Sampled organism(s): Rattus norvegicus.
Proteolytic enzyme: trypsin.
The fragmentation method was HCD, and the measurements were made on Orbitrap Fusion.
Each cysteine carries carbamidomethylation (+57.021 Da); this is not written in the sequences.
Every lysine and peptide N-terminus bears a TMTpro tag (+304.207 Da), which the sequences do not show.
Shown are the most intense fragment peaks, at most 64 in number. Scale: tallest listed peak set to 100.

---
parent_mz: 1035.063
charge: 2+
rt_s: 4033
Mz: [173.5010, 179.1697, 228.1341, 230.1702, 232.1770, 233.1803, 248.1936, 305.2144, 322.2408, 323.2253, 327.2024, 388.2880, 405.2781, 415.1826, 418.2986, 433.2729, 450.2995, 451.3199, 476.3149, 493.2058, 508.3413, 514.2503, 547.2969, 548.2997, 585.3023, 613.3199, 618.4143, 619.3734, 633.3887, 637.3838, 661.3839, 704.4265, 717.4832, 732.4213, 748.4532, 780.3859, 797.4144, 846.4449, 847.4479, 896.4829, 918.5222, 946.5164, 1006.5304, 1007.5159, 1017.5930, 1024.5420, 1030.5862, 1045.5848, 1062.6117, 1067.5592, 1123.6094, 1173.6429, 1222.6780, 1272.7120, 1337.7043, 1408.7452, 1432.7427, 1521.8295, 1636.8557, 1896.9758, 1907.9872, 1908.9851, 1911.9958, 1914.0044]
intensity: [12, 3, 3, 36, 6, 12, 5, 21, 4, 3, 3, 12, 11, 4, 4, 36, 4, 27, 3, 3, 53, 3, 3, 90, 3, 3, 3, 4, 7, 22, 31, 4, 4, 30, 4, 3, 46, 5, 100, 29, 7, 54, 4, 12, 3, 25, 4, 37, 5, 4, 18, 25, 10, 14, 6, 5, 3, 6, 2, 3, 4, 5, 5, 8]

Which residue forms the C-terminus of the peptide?
Residue: lysine (K).

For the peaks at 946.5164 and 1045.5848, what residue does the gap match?
Gap: 99.0684 | Match: valine (V) | Residue mass: 99.0684

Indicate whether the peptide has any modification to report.
No, there is none to report.

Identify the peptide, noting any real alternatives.
- QDLADVVQVCEGK	confident, 99%

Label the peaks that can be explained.
228.1341 is int VQ, 305.2144 is intact tag, 327.2024 is int VVQ, 405.2781 is a1+, 415.1826 is int DLAD, 433.2729 is b1+, 451.3199 is y1+, 508.3413 is y2+, 548.2997 is b2+, 619.3734 is y3-H2O+, 633.3887 is a3+, 637.3838 is y3+, 661.3839 is b3+, 704.4265 is a4+, 732.4213 is b4+, 780.3859 is y4-NH3+, 797.4144 is y4+, 847.4479 is b5+, 896.4829 is y5+, 918.5222 is a6+, 946.5164 is b6+, 1006.5304 is y6-H2O+, 1007.5159 is y6-NH3+, 1017.5930 is a7+, 1024.5420 is y6+, 1045.5848 is b7+, 1123.6094 is y7+, 1173.6429 is b8+, 1222.6780 is y8+, 1272.7120 is b9+, 1337.7043 is y9+, 1408.7452 is y10+, 1432.7427 is b10+, 1521.8295 is y11+, 1636.8557 is y12+